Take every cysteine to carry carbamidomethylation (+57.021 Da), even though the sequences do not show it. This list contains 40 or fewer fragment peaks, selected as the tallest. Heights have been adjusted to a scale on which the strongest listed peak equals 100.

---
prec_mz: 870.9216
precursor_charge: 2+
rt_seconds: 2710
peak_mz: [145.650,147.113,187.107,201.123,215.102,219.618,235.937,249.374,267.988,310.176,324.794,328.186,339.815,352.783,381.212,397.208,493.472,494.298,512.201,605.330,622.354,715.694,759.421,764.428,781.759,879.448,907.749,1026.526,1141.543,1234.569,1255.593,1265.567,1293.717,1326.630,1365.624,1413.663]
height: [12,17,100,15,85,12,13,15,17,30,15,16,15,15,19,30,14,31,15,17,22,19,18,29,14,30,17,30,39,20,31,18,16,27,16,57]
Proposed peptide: DVISANDFDAAQLAYK
How sure: confident
Calculated monoisotopic mass: 1739.8366 Da; Mass error: -4.6 ppm; Bonds covered: 13 of 15; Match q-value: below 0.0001; Taxon: Flavobacterium johnsoniae; Neutral mass: 1739.829 Da; Order not fixed by the main ion series: D1-V2
Ion assignments: {"147.113": "y1", "187.107": "a2", "201.123": "internal IS", "215.102": "b2", "310.176": "y2", "328.186": "b3", "381.212": "y3", "397.208": "b4-H2O", "494.298": "y4", "605.330": "y5-NH3", "622.354": "y5", "764.428": "y7", "879.448": "y8", "1026.526": "y9", "1141.543": "y10", "1255.593": "y11", "1326.630": "y12", "1413.663": "y13"}

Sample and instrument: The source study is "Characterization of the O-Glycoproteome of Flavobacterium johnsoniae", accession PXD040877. Organism of origin: Flavobacterium johnsoniae UW101. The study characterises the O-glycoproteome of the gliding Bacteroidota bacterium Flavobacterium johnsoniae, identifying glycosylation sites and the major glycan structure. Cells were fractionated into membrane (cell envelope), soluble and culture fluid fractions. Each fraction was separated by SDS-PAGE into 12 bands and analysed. Sample details: strain: UW101; extract: SDS-PAGE gel bands, trypsin digest. Digested with trypsin. Mass spectrometer: Orbitrap Fusion Lumos.